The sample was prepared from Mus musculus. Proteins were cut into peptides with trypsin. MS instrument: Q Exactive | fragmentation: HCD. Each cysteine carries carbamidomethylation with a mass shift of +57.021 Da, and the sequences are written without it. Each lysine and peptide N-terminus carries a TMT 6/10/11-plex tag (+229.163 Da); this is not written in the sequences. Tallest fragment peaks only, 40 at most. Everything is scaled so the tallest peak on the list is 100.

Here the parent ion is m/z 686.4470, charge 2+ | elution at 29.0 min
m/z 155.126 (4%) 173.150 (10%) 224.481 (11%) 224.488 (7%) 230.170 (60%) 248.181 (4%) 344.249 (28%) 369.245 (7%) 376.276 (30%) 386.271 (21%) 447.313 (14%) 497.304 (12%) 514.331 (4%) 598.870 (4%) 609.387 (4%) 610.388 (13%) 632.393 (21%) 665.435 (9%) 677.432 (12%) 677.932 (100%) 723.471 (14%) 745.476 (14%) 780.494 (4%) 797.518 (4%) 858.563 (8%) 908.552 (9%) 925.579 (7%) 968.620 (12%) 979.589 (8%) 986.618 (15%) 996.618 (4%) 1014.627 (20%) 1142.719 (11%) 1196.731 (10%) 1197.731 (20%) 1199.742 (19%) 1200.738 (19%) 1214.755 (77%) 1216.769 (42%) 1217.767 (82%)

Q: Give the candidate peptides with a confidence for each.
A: RQILGQAK 99%

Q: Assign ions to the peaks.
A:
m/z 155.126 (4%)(unknown) 173.150 (10%)(unknown) 224.481 (11%)(unknown) 224.488 (7%)(unknown) 230.170 (60%)(cleaved tag) 248.181 (4%)(unknown) 344.249 (28%)(unknown) 369.245 (7%)(unknown) 376.276 (30%)(y1) 386.271 (21%)(b1) 447.313 (14%)(y2) 497.304 (12%)(b2-NH3) 514.331 (4%)(b2) 598.870 (4%)(unknown) 609.387 (4%)(unknown) 610.388 (13%)(b3-NH3) 632.393 (21%)(y4) 665.435 (9%)(unknown) 677.432 (12%)(unknown) 677.932 (100%)(precursor-NH3²⁺) 723.471 (14%)(b4-NH3) 745.476 (14%)(y5) 780.494 (4%)(b5-NH3) 797.518 (4%)(b5) 858.563 (8%)(y6) 908.552 (9%)(b6-NH3) 925.579 (7%)(b6) 968.620 (12%)(a7) 979.589 (8%)(b7-NH3) 986.618 (15%)(y7) 996.618 (4%)(b7) 1014.627 (20%)(unknown) 1142.719 (11%)(unknown) 1196.731 (10%)(unknown) 1197.731 (20%)(unknown) 1199.742 (19%)(unknown) 1200.738 (19%)(unknown) 1214.755 (77%)(unknown) 1216.769 (42%)(unknown) 1217.767 (82%)(unknown)